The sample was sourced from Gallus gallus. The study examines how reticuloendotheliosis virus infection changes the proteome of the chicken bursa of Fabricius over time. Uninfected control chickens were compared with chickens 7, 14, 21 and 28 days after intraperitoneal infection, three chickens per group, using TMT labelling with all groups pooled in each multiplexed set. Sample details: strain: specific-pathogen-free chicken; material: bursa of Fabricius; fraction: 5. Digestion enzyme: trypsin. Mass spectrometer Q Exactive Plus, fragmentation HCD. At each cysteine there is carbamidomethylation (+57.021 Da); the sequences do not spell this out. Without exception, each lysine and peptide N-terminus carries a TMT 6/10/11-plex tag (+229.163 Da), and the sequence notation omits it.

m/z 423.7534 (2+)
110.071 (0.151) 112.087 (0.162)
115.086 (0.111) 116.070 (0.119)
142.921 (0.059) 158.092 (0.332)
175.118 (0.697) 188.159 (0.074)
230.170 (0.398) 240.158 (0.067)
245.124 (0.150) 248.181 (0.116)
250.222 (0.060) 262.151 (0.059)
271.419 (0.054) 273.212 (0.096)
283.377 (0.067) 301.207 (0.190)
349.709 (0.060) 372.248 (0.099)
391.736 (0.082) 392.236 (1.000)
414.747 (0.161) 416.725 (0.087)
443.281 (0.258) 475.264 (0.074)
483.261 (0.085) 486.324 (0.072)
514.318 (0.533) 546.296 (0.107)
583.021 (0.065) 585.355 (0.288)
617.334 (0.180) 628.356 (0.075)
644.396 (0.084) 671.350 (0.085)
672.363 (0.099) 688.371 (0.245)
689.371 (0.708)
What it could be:
#1 AAAAASR - high
Modifications: only the fixed ones
Monoisotopic mass: 845.4922 Da
Mass error: +0.0 ppm
Intensity explained: 48%
Precursor neutral mass: 845.492 Da
Annotated peaks:
110.071 (0.151) [?] 112.087 (0.162) [immonium R-NH3]
115.086 (0.111) [?] 116.070 (0.119) [?]
142.921 (0.059) [?] 158.092 (0.332) [y1-NH3]
175.118 (0.697) [y1] 188.159 (0.074) [?]
230.170 (0.398) [cleaved tag] 240.158 (0.067) [?]
245.124 (0.150) [y2-NH3] 248.181 (0.116) [?]
250.222 (0.060) [?] 262.151 (0.059) [y2]
271.419 (0.054) [?] 273.212 (0.096) [a1]
283.377 (0.067) [?] 301.207 (0.190) [b1]
349.709 (0.060) [?] 372.248 (0.099) [?]
391.736 (0.082) [?] 392.236 (1.000) [?]
414.747 (0.161) [parent-H2O++] 416.725 (0.087) [?]
443.281 (0.258) [b3] 475.264 (0.074) [y5]
483.261 (0.085) [?] 486.324 (0.072) [a4]
514.318 (0.533) [b4] 546.296 (0.107) [y6]
583.021 (0.065) [?] 585.355 (0.288) [b5]
617.334 (0.180) [?] 628.356 (0.075) [?]
644.396 (0.084) [?] 671.350 (0.085) [?]
672.363 (0.099) [?] 688.371 (0.245) [?]
689.371 (0.708) [?]